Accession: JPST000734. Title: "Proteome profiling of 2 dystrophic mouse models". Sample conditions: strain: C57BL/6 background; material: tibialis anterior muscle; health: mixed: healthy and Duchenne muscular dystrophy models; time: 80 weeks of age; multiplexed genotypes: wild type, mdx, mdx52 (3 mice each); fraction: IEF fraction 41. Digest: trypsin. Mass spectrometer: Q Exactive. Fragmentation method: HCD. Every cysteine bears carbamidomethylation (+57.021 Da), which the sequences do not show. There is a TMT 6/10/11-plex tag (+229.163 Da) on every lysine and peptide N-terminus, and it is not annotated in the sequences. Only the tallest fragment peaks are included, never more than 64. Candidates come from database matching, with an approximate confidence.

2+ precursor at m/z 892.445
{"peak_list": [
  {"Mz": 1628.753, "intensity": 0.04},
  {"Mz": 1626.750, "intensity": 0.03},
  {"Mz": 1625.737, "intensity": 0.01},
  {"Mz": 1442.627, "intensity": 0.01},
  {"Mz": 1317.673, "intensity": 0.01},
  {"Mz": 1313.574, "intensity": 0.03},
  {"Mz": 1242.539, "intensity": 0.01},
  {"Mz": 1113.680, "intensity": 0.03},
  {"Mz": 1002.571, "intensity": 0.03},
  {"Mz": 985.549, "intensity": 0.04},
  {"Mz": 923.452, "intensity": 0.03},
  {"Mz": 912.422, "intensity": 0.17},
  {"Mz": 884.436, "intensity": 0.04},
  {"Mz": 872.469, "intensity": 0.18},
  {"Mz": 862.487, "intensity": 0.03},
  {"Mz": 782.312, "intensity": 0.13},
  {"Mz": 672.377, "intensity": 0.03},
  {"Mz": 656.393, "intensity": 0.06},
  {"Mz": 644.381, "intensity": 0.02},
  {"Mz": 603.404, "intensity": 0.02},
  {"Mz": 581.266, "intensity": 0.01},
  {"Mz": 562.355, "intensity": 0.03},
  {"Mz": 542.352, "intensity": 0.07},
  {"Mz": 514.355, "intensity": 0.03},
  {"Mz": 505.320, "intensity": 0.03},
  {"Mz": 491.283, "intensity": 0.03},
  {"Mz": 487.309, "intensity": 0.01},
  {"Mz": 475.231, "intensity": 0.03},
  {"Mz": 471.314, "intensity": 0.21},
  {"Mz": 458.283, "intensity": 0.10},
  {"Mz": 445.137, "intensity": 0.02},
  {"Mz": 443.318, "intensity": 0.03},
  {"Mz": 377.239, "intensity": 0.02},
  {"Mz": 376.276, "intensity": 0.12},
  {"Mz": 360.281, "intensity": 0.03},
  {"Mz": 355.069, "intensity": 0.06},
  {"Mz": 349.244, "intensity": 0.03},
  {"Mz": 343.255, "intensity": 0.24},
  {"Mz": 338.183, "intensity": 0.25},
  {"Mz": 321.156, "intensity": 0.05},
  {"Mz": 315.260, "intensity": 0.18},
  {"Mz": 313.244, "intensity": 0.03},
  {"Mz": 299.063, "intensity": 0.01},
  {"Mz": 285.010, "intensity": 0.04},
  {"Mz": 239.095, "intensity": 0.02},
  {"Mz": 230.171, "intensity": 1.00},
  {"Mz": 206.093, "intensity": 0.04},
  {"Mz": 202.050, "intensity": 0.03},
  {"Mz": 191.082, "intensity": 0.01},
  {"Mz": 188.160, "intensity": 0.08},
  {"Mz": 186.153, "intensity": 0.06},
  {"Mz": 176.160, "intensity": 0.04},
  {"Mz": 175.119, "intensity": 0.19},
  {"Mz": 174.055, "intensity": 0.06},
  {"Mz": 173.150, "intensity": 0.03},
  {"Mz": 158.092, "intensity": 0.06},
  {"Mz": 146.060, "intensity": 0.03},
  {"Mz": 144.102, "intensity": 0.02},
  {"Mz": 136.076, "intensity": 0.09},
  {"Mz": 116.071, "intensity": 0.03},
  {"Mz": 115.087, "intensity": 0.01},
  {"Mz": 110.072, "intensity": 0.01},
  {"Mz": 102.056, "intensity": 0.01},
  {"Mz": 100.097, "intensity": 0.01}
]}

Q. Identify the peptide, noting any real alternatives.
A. LQANTDLW[Dioxidation]NEYR, probability 90%

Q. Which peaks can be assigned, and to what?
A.
whole tag: 230.17
y_2: 338.18
b_1: 343.26
b_2: 471.31
y_1: 175.12
a_1: 315.26
b_6: 872.47
y_6: 912.42
y_5-NH3: 782.31
immonium Y: 136.08
b_3: 542.35
y_1-NH3: 158.09
b_4: 656.39
y_2-NH3: 321.16
b_7: 985.55
a_2: 443.32
y_10: 1313.57
a_3: 514.36
y_4: 581.27
immonium E: 102.06
y_9: 1242.54
b_9: 1317.67